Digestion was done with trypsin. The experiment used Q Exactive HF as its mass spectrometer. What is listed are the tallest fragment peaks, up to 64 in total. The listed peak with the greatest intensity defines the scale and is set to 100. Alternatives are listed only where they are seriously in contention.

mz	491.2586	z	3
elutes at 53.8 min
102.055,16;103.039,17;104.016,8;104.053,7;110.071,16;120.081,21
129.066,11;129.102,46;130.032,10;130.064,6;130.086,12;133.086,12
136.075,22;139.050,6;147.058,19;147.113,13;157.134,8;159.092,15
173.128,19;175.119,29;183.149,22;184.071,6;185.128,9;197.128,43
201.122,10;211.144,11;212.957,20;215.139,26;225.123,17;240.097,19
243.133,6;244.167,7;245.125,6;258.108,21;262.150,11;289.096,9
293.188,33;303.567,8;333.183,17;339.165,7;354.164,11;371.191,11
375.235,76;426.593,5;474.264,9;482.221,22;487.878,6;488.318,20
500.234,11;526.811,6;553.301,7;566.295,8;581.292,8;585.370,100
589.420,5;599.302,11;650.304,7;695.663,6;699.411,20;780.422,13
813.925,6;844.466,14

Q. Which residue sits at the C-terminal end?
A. It is arginine (R).

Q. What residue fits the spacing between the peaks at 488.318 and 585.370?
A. A residue mass of 97.053, that of proline (P), matches the observed gap of 97.052.

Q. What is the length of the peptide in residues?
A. 12 residues in total.

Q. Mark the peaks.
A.
mz,ion
175.119,y1
262.150,y2
375.235,y3
488.318,y4
585.370,y5
293.188,y5^2+
699.411,y6
243.133,b2
500.234,b4
599.302,b5
245.125,y2-NH3
225.123,b2-H2O
354.164,b3-H2O
482.221,b4-H2O
581.292,b5-H2O
102.055,a1
215.139,a2
173.128,IS-CO internal
183.149,PI-CO internal
201.122,IS internal
211.144,PI internal
240.097,EQ-H2O internal
258.108,EQ internal
289.096,C[Propionamide]N internal
371.191,LEQ internal

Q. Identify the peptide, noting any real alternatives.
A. ELEQVC[Propionamide]NPIISR
Assignment confidence: firm

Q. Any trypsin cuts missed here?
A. The peptide contains none.

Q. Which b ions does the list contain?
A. b2, b4 and b5.

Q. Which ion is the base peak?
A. Ion y5 is the peak at m/z 585.370: the last 5 residues (PIISR), charge 1+.